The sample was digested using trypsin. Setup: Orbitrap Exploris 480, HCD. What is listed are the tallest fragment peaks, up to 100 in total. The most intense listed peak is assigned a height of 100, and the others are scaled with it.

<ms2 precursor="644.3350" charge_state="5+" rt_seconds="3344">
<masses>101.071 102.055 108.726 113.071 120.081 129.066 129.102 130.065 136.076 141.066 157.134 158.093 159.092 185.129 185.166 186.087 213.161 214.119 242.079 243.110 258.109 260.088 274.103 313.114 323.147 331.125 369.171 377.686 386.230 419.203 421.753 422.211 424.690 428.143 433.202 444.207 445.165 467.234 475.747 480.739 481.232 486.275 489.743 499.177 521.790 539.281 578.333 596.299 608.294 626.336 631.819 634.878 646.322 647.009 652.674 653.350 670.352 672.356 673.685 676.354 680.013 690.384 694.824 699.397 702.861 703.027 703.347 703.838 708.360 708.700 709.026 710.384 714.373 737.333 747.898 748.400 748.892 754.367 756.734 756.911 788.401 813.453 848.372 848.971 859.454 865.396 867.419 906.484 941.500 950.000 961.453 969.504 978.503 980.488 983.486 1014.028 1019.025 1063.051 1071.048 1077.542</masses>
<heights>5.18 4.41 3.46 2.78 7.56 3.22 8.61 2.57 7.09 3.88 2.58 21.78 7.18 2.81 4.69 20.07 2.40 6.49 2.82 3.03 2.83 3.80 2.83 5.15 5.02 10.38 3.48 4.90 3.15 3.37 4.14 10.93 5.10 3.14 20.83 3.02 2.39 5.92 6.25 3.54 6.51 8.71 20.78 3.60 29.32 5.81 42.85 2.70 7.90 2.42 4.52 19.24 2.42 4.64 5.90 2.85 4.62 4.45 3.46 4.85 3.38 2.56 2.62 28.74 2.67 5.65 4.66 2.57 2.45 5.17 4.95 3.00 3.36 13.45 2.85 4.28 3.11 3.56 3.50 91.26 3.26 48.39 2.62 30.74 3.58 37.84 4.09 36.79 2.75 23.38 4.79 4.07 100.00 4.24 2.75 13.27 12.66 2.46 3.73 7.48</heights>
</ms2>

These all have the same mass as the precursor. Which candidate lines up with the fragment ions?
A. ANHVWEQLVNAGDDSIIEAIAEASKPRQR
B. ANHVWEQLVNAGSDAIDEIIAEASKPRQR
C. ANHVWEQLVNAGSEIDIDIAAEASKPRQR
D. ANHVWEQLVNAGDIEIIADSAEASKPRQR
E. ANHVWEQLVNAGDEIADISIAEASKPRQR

Candidate B. Series b and y, matched ions: 25 for A, 32 for B, 26 for C, 24 for D and 25 for E.

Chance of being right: 99%
Explained peaks: y6 2+ at 386.23, y7 2+ at 421.75, y8 2+ at 486.28, y9 2+ at 521.79, y10 2+ at 578.33, y11 2+ at 634.88, y12 2+ at 699.40, y13 2+ at 756.91, y14 2+ at 813.45, y15 2+ at 848.97, y16 2+ at 906.48, y17 2+ at 950.00, y18 2+ at 978.50, y18 3+ at 652.67, y19 2+ at 1014.03, y19 3+ at 676.35, y20 2+ at 1071.05, y20 3+ at 714.37, b2 at 186.09, b3 at 323.15, b4 at 422.21, b5 at 608.29, b6 at 737.33, b6 2+ at 369.17, b7 at 865.40, b7 2+ at 433.20, b8 2+ at 489.74, b9 at 1077.54, b9 2+ at 539.28, b10 2+ at 596.30, b11 2+ at 631.82, b13 2+ at 703.84, y12-H2O 2+ at 690.38, y13-H2O 2+ at 747.90, y13-NH3 2+ at 748.40, y18-H2O 2+ at 969.50, b7-NH3 at 848.37, b7-NH3 2+ at 424.69, b8-NH3 at 961.45, b8-H2O 2+ at 480.74, b8-NH3 2+ at 481.23, a2 at 158.09, int AG at 129.07, int AI-CO at 157.13, int AI at 185.13, int LV-CO at 185.17, int LV at 213.16, int VN at 214.12, int GSD-H2O at 242.08, int NAG at 243.11, int EQ at 258.11, int GSD at 260.09, int SDA at 274.10, int AGSD at 331.13, imm(Q) at 101.07, imm(E) at 102.06, imm(W) at 159.09